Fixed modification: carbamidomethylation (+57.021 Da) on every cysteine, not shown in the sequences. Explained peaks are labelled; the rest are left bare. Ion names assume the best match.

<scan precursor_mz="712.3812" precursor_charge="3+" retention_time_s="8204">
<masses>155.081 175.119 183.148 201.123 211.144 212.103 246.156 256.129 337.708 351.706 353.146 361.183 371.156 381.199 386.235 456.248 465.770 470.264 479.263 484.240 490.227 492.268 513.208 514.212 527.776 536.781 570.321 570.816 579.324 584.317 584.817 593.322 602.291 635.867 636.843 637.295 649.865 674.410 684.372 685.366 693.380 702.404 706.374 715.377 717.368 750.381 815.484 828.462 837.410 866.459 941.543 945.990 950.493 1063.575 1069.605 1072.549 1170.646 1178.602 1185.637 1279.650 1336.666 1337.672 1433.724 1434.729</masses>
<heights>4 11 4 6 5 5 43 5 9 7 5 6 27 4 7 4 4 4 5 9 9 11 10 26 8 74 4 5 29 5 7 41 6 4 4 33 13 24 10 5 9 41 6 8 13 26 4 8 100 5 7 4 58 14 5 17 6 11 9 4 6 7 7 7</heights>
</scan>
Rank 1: unknown

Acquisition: In terms of species, the sample is from Arabidopsis thaliana. Enzyme used for proteolysis: trypsin.